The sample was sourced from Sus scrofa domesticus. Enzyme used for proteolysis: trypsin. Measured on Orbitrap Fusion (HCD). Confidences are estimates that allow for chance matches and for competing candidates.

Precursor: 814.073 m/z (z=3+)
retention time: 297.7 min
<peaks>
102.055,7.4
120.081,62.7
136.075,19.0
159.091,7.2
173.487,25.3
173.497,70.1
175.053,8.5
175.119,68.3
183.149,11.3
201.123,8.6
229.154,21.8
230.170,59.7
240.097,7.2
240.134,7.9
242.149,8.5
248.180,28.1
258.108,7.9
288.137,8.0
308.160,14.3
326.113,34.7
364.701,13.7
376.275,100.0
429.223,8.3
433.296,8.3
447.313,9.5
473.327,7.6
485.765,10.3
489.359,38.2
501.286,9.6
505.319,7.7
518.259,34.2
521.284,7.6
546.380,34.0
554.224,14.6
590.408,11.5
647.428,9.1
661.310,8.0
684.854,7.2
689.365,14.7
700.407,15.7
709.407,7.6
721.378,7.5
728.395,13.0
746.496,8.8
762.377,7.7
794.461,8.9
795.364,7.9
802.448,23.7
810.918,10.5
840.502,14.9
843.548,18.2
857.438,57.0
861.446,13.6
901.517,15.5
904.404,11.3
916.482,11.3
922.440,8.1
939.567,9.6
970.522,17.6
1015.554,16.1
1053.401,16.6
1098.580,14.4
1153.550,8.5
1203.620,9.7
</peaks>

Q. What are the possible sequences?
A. {"(tmt)-C(cam)QPLELAGLSFAELQDLC(triox)R": 0.90}

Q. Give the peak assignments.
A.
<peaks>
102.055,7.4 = Imm-E
120.081,62.7 = Imm-F
136.075,19.0 = unassigned
159.091,7.2 = unassigned
173.487,25.3 = unassigned
173.497,70.1 = unassigned
175.053,8.5 = unassigned
175.119,68.3 = y1
183.149,11.3 = unassigned
201.123,8.6 = unassigned
229.154,21.8 = unassigned
230.170,59.7 = cleaved tag
240.097,7.2 = unassigned
240.134,7.9 = unassigned
242.149,8.5 = int. LAG
248.180,28.1 = unassigned
258.108,7.9 = unassigned
288.137,8.0 = unassigned
308.160,14.3 = unassigned
326.113,34.7 = y2
364.701,13.7 = unassigned
376.275,100.0 = unassigned
429.223,8.3 = unassigned
433.296,8.3 = unassigned
447.313,9.5 = unassigned
473.327,7.6 = unassigned
485.765,10.3 = unassigned
489.359,38.2 = unassigned
501.286,9.6 = unassigned
505.319,7.7 = unassigned
518.259,34.2 = b2
521.284,7.6 = unassigned
546.380,34.0 = unassigned
554.224,14.6 = y4
590.408,11.5 = unassigned
647.428,9.1 = unassigned
661.310,8.0 = unassigned
684.854,7.2 = unassigned
689.365,14.7 = unassigned
700.407,15.7 = unassigned
709.407,7.6 = unassigned
721.378,7.5 = unassigned
728.395,13.0 = b4
746.496,8.8 = unassigned
762.377,7.7 = unassigned
794.461,8.9 = unassigned
795.364,7.9 = y6
802.448,23.7 = unassigned
810.918,10.5 = unassigned
840.502,14.9 = unassigned
843.548,18.2 = unassigned
857.438,57.0 = b5
861.446,13.6 = unassigned
901.517,15.5 = unassigned
904.404,11.3 = unassigned
916.482,11.3 = unassigned
922.440,8.1 = unassigned
939.567,9.6 = unassigned
970.522,17.6 = b6
1015.554,16.1 = unassigned
1053.401,16.6 = unassigned
1098.580,14.4 = b8
1153.550,8.5 = unassigned
1203.620,9.7 = unassigned
</peaks>

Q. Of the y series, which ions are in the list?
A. y1, y2, y4 and y6.

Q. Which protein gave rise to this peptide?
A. Troponin I, cardiac muscle (TNNI3, A0A8D1N9E9), residues 143 to 161 (shared; other genes: 6).

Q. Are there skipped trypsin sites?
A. No missed sites.